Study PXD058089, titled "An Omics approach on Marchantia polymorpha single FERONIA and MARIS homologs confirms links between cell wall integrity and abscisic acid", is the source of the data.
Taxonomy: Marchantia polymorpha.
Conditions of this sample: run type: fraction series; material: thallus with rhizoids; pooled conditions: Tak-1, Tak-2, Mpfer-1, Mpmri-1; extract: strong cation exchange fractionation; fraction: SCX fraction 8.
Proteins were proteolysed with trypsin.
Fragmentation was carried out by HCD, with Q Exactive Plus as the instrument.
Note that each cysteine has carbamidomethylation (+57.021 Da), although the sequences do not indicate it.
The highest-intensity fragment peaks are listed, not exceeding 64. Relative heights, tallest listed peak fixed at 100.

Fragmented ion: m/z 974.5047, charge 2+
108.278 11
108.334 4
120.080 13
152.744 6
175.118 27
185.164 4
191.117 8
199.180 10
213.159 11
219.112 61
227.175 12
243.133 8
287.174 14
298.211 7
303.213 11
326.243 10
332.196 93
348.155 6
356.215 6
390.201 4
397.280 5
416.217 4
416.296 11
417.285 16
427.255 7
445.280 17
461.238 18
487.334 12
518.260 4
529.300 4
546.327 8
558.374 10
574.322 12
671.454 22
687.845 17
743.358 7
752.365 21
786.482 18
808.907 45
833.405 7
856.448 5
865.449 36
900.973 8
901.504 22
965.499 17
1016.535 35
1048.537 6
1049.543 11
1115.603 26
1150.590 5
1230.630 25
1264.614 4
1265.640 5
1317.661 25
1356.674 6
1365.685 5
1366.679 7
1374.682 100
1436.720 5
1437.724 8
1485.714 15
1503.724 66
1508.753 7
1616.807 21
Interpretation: FALLEGSDVDDDLAALKR
Estimated confidence: 99%
Matched intensity: 84%; Backbone bonds with an ion: 17 of 17; Observed mass: 1946.995 Da
Peaks accounted for:
108.278 11 n/a
108.334 4 n/a
120.080 13 Imm-F
152.744 6 n/a
175.118 27 y1
185.164 4 n/a
191.117 8 a2
199.180 10 int(LL-CO)
213.159 11 n/a
219.112 61 b2
227.175 12 int(LL)
243.133 8 int(LE)
287.174 14 n/a
298.211 7 int(ALL)
303.213 11 y2
326.243 10 n/a
332.196 93 b3
348.155 6 n/a
356.215 6 int(LLE)
390.201 4 n/a
397.280 5 n/a
416.217 4 n/a
416.296 11 y3
417.285 16 a4
427.255 7 int(ALLE)
445.280 17 b4
461.238 18 n/a
487.334 12 y4
518.260 4 n/a
529.300 4 n/a
546.327 8 a5
558.374 10 y5
574.322 12 b5
671.454 22 y6
687.845 17 y13(2+)
743.358 7 y14-H2O(2+)
752.365 21 y14(2+)
786.482 18 y7
808.907 45 y15(2+)
833.405 7 b8
856.448 5 y16-H2O(2+)
865.449 36 y16(2+)
900.973 8 y17(2+)
901.504 22 y8
965.499 17 precursor-H2O(2+)
1016.535 35 y9
1048.537 6 n/a
1049.543 11 n/a
1115.603 26 y10
1150.590 5 n/a
1230.630 25 y11
1264.614 4 n/a
1265.640 5 n/a
1317.661 25 y12
1356.674 6 y13-H2O
1365.685 5 n/a
1366.679 7 n/a
1374.682 100 y13
1436.720 5 n/a
1437.724 8 n/a
1485.714 15 y14-H2O
1503.724 66 y14
1508.753 7 n/a
1616.807 21 y15